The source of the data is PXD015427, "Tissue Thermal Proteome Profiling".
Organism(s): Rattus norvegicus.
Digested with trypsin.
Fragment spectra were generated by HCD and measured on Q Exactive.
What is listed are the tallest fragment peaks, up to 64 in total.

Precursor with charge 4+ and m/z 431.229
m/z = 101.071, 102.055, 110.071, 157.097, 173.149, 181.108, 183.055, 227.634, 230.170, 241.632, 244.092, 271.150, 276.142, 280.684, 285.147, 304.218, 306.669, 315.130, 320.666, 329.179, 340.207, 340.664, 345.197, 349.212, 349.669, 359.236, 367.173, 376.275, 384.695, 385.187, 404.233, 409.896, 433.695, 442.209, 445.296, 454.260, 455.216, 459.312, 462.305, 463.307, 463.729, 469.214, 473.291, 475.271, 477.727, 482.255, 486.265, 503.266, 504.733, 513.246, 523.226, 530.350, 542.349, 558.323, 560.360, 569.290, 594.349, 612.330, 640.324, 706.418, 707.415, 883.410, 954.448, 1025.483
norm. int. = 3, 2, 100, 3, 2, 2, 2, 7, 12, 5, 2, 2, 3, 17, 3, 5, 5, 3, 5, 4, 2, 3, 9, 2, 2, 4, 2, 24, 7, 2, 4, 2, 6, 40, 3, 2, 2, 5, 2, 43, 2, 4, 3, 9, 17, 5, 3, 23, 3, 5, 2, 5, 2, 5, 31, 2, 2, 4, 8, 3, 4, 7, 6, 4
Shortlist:
  [TMT6plex]-DSAHQDAAHPSK[TMT6plex] (confidence 0.99)
Modified residues: a TMT 6/10/11-plex tag on the N-terminus and a TMT 6/10/11-plex tag on K12
Theoretical neutral mass: 1720.8898 Da
Intensity explained: 80%
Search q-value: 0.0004
Precursor neutral mass: 1720.887 Da
Order taken from the database: S2-A3
Ions assigned: 101.071 [imm(Q)], 110.071 [imm(H)], 230.170 [cleaved tag], 244.092 [int. QD], 280.684 [y3²⁺], 315.130 [int. QDA], 320.666 [b4²⁺], 340.207 [y4-H2O²⁺], 345.197 [b1], 349.212 [y4²⁺], 376.275 [y1], 384.695 [b5²⁺], 404.233 [a2], 433.695 [b6-NH3²⁺], 442.209 [b6²⁺], 445.296 [y2-H2O], 463.307 [y2], 469.214 [b7-NH3²⁺], 475.271 [a3], 477.727 [b7²⁺], 503.266 [b3], 504.733 [b8-NH3²⁺], 513.246 [b8²⁺], 542.349 [y3-H2O], 560.360 [y3], 612.330 [a4], 640.324 [b4], 883.410 [b6], 954.448 [b7], 1025.483 [b8]